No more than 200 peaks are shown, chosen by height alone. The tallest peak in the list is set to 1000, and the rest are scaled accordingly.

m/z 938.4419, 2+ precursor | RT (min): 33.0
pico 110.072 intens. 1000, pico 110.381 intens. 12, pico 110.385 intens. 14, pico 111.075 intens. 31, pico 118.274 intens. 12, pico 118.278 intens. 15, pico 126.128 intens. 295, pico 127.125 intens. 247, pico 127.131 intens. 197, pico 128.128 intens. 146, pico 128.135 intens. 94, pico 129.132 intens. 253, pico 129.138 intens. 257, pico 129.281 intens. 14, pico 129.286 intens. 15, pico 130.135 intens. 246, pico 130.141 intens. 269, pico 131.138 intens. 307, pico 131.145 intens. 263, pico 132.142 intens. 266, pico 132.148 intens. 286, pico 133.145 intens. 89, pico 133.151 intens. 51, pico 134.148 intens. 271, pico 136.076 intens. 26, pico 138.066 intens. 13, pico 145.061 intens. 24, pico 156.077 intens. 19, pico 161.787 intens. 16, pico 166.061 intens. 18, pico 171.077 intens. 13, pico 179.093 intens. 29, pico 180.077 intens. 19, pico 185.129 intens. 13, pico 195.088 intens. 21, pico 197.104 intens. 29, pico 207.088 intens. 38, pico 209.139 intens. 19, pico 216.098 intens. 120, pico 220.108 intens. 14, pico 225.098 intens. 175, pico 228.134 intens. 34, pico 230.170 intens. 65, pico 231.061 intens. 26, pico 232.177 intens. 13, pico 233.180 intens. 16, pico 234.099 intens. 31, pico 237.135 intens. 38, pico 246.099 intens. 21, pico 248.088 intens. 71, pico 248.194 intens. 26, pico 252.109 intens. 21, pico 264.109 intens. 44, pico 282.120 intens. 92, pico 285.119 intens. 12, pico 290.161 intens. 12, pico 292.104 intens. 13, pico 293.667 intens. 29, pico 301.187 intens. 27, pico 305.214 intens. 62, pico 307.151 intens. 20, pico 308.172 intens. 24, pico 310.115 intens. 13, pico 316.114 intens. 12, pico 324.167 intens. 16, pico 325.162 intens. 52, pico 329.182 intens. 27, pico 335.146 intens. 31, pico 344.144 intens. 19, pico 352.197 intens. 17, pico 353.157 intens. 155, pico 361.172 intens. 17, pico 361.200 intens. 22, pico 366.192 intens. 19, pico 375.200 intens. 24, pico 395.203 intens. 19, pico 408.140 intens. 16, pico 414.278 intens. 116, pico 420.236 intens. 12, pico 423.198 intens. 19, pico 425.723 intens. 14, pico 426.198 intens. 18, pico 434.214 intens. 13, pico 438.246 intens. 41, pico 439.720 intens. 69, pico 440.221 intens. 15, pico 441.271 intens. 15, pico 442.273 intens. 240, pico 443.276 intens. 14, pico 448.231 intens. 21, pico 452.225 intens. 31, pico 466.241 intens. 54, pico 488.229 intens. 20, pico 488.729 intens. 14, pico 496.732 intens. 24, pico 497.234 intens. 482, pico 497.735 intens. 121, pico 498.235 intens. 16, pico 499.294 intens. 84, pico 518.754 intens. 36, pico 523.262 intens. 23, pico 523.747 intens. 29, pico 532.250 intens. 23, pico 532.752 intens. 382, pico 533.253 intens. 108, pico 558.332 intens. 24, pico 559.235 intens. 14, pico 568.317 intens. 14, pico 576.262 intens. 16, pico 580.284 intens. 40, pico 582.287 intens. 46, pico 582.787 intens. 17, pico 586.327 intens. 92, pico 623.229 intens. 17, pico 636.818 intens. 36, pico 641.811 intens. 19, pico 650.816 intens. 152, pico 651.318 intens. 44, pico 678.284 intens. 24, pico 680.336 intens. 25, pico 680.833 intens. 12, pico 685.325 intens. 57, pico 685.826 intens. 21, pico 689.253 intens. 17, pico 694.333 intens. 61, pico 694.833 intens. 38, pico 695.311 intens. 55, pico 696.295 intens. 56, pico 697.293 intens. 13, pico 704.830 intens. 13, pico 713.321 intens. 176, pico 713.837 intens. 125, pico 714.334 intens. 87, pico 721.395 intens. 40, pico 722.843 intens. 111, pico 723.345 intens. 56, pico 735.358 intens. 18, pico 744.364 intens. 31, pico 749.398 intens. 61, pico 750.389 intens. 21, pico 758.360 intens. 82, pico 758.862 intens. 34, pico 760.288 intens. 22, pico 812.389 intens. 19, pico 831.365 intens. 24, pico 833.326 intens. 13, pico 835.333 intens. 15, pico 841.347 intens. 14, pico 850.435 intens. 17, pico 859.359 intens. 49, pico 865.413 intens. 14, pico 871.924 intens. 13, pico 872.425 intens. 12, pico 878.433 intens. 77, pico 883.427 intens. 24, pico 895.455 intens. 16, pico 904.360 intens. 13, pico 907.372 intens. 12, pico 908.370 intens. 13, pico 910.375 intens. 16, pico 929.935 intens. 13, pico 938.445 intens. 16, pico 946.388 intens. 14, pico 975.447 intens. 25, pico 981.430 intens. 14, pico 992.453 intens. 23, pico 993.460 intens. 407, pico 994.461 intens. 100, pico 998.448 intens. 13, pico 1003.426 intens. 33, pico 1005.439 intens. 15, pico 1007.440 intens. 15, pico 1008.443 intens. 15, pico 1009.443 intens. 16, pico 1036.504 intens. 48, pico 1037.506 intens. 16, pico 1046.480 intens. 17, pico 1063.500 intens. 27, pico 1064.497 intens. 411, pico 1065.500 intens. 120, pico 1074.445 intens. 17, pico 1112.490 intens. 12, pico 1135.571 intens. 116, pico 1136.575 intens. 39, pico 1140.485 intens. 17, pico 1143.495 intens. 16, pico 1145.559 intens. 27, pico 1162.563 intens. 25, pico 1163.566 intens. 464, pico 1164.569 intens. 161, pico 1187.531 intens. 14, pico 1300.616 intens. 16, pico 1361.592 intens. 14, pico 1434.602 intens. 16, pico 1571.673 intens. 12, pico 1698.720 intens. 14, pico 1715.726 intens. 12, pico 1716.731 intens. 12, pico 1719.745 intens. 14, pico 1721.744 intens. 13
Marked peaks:
ion	m/z
imm. H	110.072
imm. H 13C	111.075
tag reporter	126.128
tag reporter	127.125
tag reporter	127.131
tag reporter	128.128
tag reporter	128.135
tag reporter	129.132
tag reporter	129.138
tag reporter	130.135
tag reporter	130.141
tag reporter	131.138
tag reporter	131.145
tag reporter	132.142
tag reporter	132.148
tag reporter	133.145
tag reporter	133.151
tag reporter	134.148
imm. Y	136.076
internal-GS	145.061
internal-AL	185.129
internal-HS-CO	197.104
internal-HS-H2O	207.088
internal-VH-CO	209.139
internal-SGA	216.098
internal-HS	225.098
internal-LN	228.134
y2-NH3	231.061
internal-VH	237.135
y2	248.088
internal-HSG-H2O	264.109
internal-HSG	282.120
tag ion	305.214
internal-AVH	308.172
internal-EDA	316.114
internal-VHS	324.167
internal-SGAL	329.182
y3-NH3	344.144
internal-HSGA	353.157
y3	361.172
internal-AVHS	395.203
internal-YED	408.140
a1	414.278
internal-DAVH	423.198
b1	442.273
b1 13C	443.276
b2	499.294
b7-H2O^2+	523.747
b7^2+	532.752
b7^2+ 13C	533.253
a3	558.332
y6-NH3	559.235
b3-H2O	568.317
y6	576.262
b8^2+	582.287
b8^2+ 13C	582.787
b3	586.327
b9-H2O^2+	641.811
b9^2+	650.816
b9^2+ 13C	651.318
b10-H2O^2+	685.325
b10-H2O^2+ 13C	685.826
b10^2+	694.333
b10^2+ 13C	694.833
y7-H2O	695.311
y7-NH3	696.295
y7-NH3 13C	697.293
y7	713.321
b11-H2O^2+	713.837
b11-H2O^2+ 13C	714.334
b11^2+	722.843
b11^2+ 13C	723.345
b12^2+	758.360
b12^2+ 13C	758.862
y8	812.389
a5	850.435
y9-H2O	865.413
b14^2+	871.924
b14^2+ 13C	872.425
b5	878.433
y9	883.427
prec-NH3^2+	929.935
prec^2+	938.445
b6-H2O	975.447
y10-NH3	981.430
b6	993.460
b6 13C	994.461
y10	998.448
a7	1036.504
a7 13C	1037.506
b7-H2O	1046.480
b7	1064.497
b7 13C	1065.500
a8	1135.571
a8 13C	1136.575
b8-H2O	1145.559
b8	1163.566
b8 13C	1164.569
b9	1300.616
y14	1434.602
Ranked matches:
  [+304.2071]-HGSYEDAVHSGALND	confident
Modifications: a TMTpro tag on the N-terminus; Elemental formula: C73[13C]7H119N21[15N]2O29; Precursor mass error: -1.4 ppm; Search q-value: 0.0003; Protein match: T-complex protein 1 subunit alpha (TCP1, P17987); Taxon: Homo sapiens; Observed mass: 1874.869 Da; Residues whose order the peaks leave open: Y4-E5

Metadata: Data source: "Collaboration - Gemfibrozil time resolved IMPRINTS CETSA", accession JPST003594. In terms of species, the sample is from Homo sapiens. Recorded for this sample: strain: PC3; fraction: 18. Peptides were generated by digestion with trypsin. Instrument used: Q Exactive. Fragmentation used: HCD.